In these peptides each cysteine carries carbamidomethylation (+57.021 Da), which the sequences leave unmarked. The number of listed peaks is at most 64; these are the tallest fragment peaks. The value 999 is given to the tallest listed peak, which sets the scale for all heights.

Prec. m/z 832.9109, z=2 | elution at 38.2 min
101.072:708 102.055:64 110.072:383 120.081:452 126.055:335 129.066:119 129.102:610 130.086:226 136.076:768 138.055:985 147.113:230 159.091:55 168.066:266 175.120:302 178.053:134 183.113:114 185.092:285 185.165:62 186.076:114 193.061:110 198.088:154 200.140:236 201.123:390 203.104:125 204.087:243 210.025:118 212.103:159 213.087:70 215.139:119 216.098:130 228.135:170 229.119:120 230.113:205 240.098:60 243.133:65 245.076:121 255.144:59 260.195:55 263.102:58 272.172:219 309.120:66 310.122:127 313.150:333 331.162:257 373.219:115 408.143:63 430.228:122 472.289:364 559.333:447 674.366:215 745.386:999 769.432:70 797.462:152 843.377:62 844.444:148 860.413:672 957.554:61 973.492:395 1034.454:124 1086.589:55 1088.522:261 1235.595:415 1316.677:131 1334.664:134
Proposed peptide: TTQVFDIN[+0.9840]GTDVTPR
Estimated confidence: near certain, 99%
Chemical formula: C71H113N19O27 | Share of listed intensity explained: 42% | Protein: Dynein axonemal intermediate chain 4 (DNAI4, Q5VTH9) | Position in protein: 113-127 | Protein's organism: Homo sapiens | Observed mass: 1663.807 Da | Stretches of unproven order: G9-D11
Fragment ions: 745.386 y7, 101.072 imm. Q, 860.413 y8, 120.081 imm. F, 1235.595 y11, 973.492 y9, 472.289 y4, 313.150 b3-H2O, 175.120 y1, 185.092 b2-H2O, 1088.522 y10, 331.162 b3, 272.172 y2, 1334.664 y12, 203.104 b2, 430.228 b4, 373.219 y3, 843.377 y8-NH3, 255.144 y2-NH3

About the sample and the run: The sample derives from Homo sapiens. Experimental condition: material: ejaculated spermatozoa. Proteins were cut into peptides with trypsin. The peptide ions were fragmented by HCD.